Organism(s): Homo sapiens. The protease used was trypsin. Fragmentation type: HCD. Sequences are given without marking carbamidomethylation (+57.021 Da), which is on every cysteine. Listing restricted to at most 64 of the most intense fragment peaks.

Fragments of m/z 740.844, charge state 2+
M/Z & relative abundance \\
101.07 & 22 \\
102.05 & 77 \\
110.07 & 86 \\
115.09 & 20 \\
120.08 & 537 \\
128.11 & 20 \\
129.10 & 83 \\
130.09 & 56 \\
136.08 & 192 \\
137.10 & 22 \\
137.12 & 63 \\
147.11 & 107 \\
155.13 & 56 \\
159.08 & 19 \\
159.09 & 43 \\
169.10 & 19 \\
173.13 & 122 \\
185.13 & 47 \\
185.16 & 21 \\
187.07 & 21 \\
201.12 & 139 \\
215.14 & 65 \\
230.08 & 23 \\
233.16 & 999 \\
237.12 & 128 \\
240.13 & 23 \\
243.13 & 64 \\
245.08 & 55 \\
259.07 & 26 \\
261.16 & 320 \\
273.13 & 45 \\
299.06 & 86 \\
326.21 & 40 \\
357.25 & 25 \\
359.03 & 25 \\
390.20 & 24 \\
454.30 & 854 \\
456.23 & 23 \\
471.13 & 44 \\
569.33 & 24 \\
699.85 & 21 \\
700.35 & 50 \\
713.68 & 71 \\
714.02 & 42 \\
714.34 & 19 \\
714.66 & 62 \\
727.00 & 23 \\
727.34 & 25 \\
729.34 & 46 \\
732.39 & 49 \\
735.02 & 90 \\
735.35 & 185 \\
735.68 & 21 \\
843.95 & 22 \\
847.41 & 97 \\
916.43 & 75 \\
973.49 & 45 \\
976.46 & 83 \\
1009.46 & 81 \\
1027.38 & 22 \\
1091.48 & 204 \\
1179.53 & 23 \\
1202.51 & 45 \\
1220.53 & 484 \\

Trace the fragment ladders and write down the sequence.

The uncharged mass of the precursor at m/z 740.844 (2+) is 1479.673 Da.

y ladder from the C-terminus, baseline water + proton = 19.018:
y1 147.11: +128.09 = K
y3 357.25: +210.14 = perhaps L/I + P (order unknown)
y4 454.30: +97.05 = P
y5 569.33: +115.03 = D
y6 732.39: +163.06 = Y
y7 847.41: +115.02 = D
y8 976.46: +129.05 = E
y9 1091.48: +115.02 = D
y10 1220.53: +129.05 = E
Taking the last y ion from MH+ leaves 260.15 = perhaps F + L/I (order unknown)

The b series is read from the N-terminus and starts from a proton (1.007):
b2 261.16: +260.15 = perhaps F + L/I (order unknown)
b3 390.20: +129.04 = E
b(n) 1027.38: +637.18 = a gap (residues unknown)

What the steps support is <gap 260.15>EDEDYDP<gap 210.14>K; they leave the rest open.

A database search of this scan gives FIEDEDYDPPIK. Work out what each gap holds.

Gap 260.15 -> FI (260.152)
Gap 210.14 -> PI (210.137)
The whole peptide comes to 1479.677 Da, against 1479.673 measured.

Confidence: 0.99
What each peak is:
m/z 102.05: imm(E)
m/z 120.08: imm(F)
m/z 129.10: y1-H2O
m/z 130.09: y1-NH3
m/z 136.08: imm(Y)
m/z 147.11: y1
m/z 215.14: int. IE-CO
m/z 233.16: a2
m/z 243.13: int. IE
m/z 245.08: int. ED
m/z 261.16: b2
m/z 357.25: y3
m/z 390.20: b3
m/z 454.30: y4
m/z 569.33: y5
m/z 732.39: y6
m/z 847.41: y7
m/z 976.46: y8
m/z 1027.38: b8
m/z 1091.48: y9
m/z 1202.51: y10-H2O
m/z 1220.53: y10